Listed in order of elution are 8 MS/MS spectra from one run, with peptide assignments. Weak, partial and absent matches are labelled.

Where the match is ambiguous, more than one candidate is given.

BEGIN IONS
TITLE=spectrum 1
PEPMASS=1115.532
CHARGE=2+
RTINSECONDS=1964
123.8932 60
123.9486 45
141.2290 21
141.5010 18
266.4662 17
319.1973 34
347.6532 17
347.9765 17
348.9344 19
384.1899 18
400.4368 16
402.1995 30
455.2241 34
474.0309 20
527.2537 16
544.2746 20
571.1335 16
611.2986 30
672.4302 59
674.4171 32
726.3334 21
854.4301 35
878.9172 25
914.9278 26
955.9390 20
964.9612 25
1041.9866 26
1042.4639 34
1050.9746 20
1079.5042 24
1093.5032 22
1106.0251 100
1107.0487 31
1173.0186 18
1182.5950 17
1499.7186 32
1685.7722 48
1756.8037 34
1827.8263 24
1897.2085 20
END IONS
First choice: ATQTAAGETSEEAKKDYETAK as its M+1 isotope 0.99
Modified residues: none | Share of listed intensity explained: 54%
Ion assignments: precursor-H2O^2 (1106.0251), y15 (1685.7722), y7 (854.4301), y16 (1756.8037), b5-H2O (455.2241), y3 (319.1973), y13 (1499.7186), y5 (611.2986), b4 (402.1995), b20^2 (1041.9866), y18^2 (964.9612), y16^2 (878.9172), y20^2 (1079.5042), y17 (1827.8263), y6 (726.3334), b6 (544.2746), b18^2 (955.9390), b4-H2O (384.1899), y10 (1182.5950), b6-NH3 (527.2537)

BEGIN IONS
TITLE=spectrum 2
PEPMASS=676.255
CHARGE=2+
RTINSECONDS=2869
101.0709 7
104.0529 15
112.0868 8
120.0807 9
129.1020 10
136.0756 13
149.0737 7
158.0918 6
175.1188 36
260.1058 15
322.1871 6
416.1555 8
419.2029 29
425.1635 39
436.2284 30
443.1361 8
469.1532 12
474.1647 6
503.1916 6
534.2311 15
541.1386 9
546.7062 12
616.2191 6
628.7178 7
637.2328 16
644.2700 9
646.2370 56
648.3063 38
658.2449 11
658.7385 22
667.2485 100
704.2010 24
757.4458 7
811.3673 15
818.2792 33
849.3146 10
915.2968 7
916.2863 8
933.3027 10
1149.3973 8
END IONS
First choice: MQQDYPDNFR plus a calcium ion in place of two protons (+37.947 Da), site not determined 0.90
Ion assignments: precursor-H2O^2 (667.2485), y5 (648.3063), y1 (175.1188), y3 (436.2284), y3-NH3 (419.2029), b5 (704.2010), Imm-M (104.0529), y4-NH3 (534.2311), b2 (260.1058), y6 (811.3673), Imm-Y (136.0756), y8^2 (546.7062), Imm-F (120.0807), b4 (541.1386), Imm-R-NH3 (112.0868), b7 (916.2863), Imm-Q (101.0709), y2 (322.1871), y7-NH3^2 (474.1647), y1-NH3 (158.0918)

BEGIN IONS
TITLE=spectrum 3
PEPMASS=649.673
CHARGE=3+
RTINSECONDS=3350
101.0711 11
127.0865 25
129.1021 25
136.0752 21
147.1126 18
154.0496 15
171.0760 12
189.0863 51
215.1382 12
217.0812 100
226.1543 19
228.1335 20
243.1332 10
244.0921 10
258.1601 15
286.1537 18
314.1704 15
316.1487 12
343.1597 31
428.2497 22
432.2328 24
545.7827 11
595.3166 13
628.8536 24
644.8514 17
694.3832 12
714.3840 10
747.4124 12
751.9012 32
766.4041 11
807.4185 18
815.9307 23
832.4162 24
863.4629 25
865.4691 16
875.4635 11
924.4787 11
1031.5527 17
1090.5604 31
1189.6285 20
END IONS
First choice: SEVQDVVVSQQYRPPSK as its M+1 isotope 0.99
Modified residues: none | Share of listed intensity explained: 67%
Ion assignments: b2 (217.0812), a2 (189.0863), y13^2 (751.9012), int. VQD (343.1597), y9 (1090.5604), y1-H2O (129.1021), y14^2 (815.9307), y4 (428.2497), Imm-Y (136.0752), y10 (1189.6285), int. VQ (228.1335), y14-NH3^2 (807.4185), y1 (147.1126), y11^2 (644.8514), y15^2 (865.4691), y3-NH3 (314.1704), y10^2 (595.3166), b3 (316.1487), y6 (747.4124), y12^2 (694.3832), Imm-Q (101.0711), y9^2 (545.7827), y7 (875.4635), int. QD (244.0921)

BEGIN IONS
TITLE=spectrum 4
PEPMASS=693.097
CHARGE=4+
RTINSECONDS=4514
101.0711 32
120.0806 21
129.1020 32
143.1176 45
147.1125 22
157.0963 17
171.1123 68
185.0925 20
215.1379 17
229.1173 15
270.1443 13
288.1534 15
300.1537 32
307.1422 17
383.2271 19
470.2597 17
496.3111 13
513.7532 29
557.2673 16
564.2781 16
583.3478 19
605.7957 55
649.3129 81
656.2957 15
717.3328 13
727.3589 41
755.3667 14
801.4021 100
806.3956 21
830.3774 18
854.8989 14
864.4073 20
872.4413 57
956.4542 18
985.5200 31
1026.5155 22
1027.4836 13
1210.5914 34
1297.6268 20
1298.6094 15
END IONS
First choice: VALDALQQTTDGTGVSPSPVHESGLC[+57.0215]K as its M+2 isotope 0.99
Modified residues: carbamidomethylation on C26 | Share of listed intensity explained: 66%
Ion assignments: y12^2 (649.3129), b2 (171.1123), y11^2 (605.7957), a2 (143.1176), y14^2 (727.3589), y11 (1210.5914), int. ALD (300.1537), Imm-Q (101.0711), y1-H2O (129.1020), y9^2 (513.7532), y1 (147.1125), y9 (1026.5155), y16^2 (806.3956), y12 (1297.6268), int. SP (185.0925), b6 (583.3478), y7 (830.3774), y19-NH3^2 (956.4542), y2 (307.1422), b5 (470.2597), int. GV (157.0963), y5 (564.2781), y10^2 (557.2673), int. LD (229.1173), y17-H2O^2 (854.8989)

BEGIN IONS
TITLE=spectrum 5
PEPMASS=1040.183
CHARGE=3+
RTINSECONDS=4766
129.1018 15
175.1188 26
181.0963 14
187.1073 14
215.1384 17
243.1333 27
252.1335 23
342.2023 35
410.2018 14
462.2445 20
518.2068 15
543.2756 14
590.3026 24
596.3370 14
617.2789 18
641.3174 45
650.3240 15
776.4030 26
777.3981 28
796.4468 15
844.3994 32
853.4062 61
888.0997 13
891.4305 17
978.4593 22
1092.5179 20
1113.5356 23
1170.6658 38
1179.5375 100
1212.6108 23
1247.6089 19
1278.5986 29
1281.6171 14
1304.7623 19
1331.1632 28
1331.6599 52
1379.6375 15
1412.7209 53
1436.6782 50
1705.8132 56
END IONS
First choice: VSSDEVKDGPVVSLPTAGTVSNSDSVQTWR as its M+1 isotope 0.99
Modified residues: none | Share of listed intensity explained: 65%
Ion assignments: y10 (1179.5375), y16^2 (853.4062), y16 (1705.8132), b14 (1412.7209), y13 (1436.6782), b13-H2O^2 (641.3174), y16-H2O^2 (844.3994), y11 (1278.5986), y6 (776.4030), y1 (175.1188), y4 (590.3026), b11 (1113.5356), b12 (1212.6108), y8 (978.4593), y9 (1092.5179), y3 (462.2445), b6 (617.2789), y7 (891.4305), y12 (1379.6375), b5 (518.2068), b13^2 (650.3240), b13-H2O (1281.6171), b2 (187.1073)

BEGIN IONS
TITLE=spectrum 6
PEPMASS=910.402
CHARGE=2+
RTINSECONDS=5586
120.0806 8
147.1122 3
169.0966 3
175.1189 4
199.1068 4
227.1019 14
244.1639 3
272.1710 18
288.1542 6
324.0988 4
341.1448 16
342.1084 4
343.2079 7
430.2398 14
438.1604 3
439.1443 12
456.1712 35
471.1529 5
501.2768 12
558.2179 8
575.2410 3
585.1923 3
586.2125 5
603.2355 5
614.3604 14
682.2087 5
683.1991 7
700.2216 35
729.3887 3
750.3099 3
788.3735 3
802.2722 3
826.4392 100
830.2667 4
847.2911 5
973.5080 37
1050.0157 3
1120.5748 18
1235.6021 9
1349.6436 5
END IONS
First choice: C[+39.9949]TPENDFFPDLASAPR 0.75
Ion assignments: y8 (826.4392), y9 (973.5080), int. PEND (456.1712), b6 (700.2216), y2 (272.1710), y10 (1120.5748), int. PEN (341.1448), y4 (430.2398), y6 (614.3604), int. PE (227.1019), y5 (501.2768), y11 (1235.6021), Imm-F (120.0806), y3 (343.2079), b6-NH3 (683.1991), b7 (847.2911), int. PENDF (603.2355), y12 (1349.6436), b6-H2O (682.2087), b4 (471.1529), y1 (175.1189), b3 (342.1084), b3-H2O (324.0988), b7-NH3 (830.2667), int. TP (199.1068), int. AP (169.0966), b5 (585.1923), int. PENDFF (750.3099), y7 (729.3887), y14^2 (788.3735)

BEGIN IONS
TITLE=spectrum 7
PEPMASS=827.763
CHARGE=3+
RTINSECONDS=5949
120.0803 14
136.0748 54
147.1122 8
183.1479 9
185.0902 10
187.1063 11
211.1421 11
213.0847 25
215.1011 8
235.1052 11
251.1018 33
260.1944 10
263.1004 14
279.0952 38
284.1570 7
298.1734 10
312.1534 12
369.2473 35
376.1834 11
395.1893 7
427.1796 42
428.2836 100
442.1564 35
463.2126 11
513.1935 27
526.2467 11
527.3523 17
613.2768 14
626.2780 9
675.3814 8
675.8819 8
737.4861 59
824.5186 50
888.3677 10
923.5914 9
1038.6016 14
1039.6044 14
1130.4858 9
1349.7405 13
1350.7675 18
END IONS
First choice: DYYALDFLEPDVDVSPIVPALK as its M+2 isotope 0.99
Modified residues: none | Share of listed intensity explained: 95%
Ion assignments: y4 (428.2836), y7 (737.4861), Imm-Y (136.0748), y8 (824.5186), int. PDVD (427.1796), b2 (279.0952), y7^2 (369.2473), b3 (442.1564), a2 (251.1018), b4 (513.1935), int. PD (213.0847), y5 (527.3523), Imm-F (120.0803), y10 M+1 (1039.6044), int. DF (263.1004), y10 (1038.6016), int. PDVDVS (613.2768), int. PDV (312.1534), int. LDF (376.1834), int. VS (187.1063), int. PI (211.1421), int. PDVDV (526.2467), int. YA (235.1052), int. YALD (463.2126), int. SPI (298.1734), int. SP (185.0902), y2 (260.1944), b7 (888.3677), b5 (626.2780), b9 (1130.4858), y9 (923.5914), int. PI-CO (183.1479), y13^2 (675.3814), y13^2 M+1 (675.8819), y1 (147.1122), int. DV (215.1011), int. VSP (284.1570)

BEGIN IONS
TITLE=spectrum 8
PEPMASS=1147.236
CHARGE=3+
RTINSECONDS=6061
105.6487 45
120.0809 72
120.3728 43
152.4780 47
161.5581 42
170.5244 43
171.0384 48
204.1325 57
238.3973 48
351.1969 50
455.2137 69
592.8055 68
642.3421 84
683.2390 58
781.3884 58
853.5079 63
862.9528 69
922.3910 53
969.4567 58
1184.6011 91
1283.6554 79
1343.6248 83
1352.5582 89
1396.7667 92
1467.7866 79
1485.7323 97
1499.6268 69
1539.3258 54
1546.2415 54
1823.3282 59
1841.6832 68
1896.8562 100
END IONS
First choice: RLIEDILSEDVLAQETLFGFEQEYTM[+15.9949]FGK as its M+2 isotope 0.90
Modified residues: oxidation on M26 | Share of listed intensity explained: 46%
Ion assignments: b12 (1396.7667), b10 (1184.6011), y11 (1352.5582), b11^2 (642.3421), b11 (1283.6554), b13 (1467.7866), Imm-F (120.0809), y12 (1499.6268), b15^2 (862.9528), b10^2 (592.8055), b7 (853.5079), y2 (204.1325), y3 (351.1969)

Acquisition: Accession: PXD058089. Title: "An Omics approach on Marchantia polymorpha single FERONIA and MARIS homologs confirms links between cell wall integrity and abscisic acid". In terms of species, the sample is from Marchantia polymorpha. Conditions of this sample: run type: fraction series; material: thallus with rhizoids; pooled conditions: Tak-1, Tak-2, Mpfer-1, Mpmri-1; extract: strong cation exchange fractionation; fraction: SCX fraction 6. The proteins underwent trypsin digestion. The peptide ions were fragmented by HCD; the mass spectrometer was Q Exactive Plus.